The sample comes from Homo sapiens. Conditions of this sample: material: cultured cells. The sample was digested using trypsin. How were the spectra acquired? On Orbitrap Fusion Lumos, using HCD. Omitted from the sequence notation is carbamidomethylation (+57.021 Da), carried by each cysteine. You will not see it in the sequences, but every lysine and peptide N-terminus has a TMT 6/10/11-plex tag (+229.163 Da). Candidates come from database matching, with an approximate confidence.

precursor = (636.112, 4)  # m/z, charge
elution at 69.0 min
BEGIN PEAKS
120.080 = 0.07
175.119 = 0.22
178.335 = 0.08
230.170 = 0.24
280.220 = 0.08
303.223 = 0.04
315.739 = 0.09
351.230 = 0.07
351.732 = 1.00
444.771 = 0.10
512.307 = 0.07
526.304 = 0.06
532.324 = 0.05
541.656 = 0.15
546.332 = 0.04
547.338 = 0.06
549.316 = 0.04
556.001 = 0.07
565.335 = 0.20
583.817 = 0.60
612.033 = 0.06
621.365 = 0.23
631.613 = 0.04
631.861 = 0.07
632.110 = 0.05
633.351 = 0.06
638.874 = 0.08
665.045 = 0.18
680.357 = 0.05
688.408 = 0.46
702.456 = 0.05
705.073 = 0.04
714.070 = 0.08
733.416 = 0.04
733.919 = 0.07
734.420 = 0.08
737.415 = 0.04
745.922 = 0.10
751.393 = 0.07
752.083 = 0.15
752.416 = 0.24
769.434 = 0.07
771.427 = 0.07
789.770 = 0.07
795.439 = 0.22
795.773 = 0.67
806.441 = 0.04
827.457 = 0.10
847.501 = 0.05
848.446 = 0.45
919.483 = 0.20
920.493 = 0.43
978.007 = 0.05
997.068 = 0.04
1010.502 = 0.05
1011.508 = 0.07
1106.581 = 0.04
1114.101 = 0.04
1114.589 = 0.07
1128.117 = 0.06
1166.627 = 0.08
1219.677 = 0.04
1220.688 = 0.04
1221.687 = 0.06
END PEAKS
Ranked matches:
1. KDWYDVKAPAMFNIR | 0.99
Modifications: only the fixed ones
Calculated monoisotopic mass: 2540.4182 Da
Source protein: Small ribosomal subunit protein eS1 (RPS3A, P61247)
Taxon: Homo sapiens
Observed mass: 2540.419 Da
Order not shown by the fragments: none
Ions assigned: y1 +R 175.119; y4 +FNI 549.316; y5 +M 680.357; y6 +A 751.393; y7 +P 848.446; y8 +A 919.483; y9++ +K 638.874; y10++ +V 688.408; y11++ +D 745.922; y12++ +Y 827.457; y13++ +W 920.493; y14++ +D 978.007; b2 +KD 702.456; b2++ 351.732; b3++ +W 444.771; b4++ +Y 526.304; b5 +D 1166.627; b5++ 583.817; b6++ +V 633.351; b7+++ +K 541.656; b8++ +A 847.501; b8+++ 565.335; b10+++ +PA 621.365; b11++ +M 997.068; b11+++ 665.045; b12+++ +F 714.070; b13+++ +N 752.083; b14+++ +I 789.770; y11-NH3++ 737.415; parent-H2O++++ 631.613; parent-NH3++++ 631.861; imm. F 120.080; intact tag 230.170; parent-NH3++++ M+1 632.110; b13+++ M+1 752.416